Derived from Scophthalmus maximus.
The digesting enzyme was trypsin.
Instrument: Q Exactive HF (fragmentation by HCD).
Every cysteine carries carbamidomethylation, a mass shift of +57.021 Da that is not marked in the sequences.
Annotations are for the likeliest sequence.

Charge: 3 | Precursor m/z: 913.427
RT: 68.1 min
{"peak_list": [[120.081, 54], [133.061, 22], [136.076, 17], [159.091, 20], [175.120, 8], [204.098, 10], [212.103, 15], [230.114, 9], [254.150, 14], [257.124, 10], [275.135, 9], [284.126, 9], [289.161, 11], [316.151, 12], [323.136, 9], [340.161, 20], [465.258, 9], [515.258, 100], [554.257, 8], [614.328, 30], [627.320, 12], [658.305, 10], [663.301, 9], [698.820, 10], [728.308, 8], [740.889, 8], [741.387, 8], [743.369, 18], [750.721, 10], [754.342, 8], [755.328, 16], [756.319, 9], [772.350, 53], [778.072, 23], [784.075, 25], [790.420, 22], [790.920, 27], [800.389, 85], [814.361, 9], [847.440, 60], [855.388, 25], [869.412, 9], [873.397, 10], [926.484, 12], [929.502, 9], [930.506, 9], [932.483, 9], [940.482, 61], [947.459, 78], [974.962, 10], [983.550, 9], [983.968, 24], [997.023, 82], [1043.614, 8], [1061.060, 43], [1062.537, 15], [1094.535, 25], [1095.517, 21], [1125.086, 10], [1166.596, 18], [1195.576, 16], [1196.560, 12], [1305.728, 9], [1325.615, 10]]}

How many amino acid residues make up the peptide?
24 residues in total.

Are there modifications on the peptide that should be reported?
None.

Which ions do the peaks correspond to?
* 175.120 = y1
* 289.161 = y2
* 515.258 = y4
* 614.328 = y5
* 743.369 = y6
* 800.389 = y7
* 947.459 = y8
* 1094.535 = y9
* 1195.576 = y10
* 983.968 = y17++
* 316.151 = b3
* 658.305 = b6
* 772.350 = b7
* 869.412 = b8
* 974.962 = y17-H2O++
* 754.342 = b7-H2O
* 755.328 = b7-NH3
* 1325.615 = b12-H2O
* 212.103 = internal-NP
* 120.081 = Imm-F

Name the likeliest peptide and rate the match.
VTDINDNPPEFTAETFFGEVPENR
Estimated probability: 0.99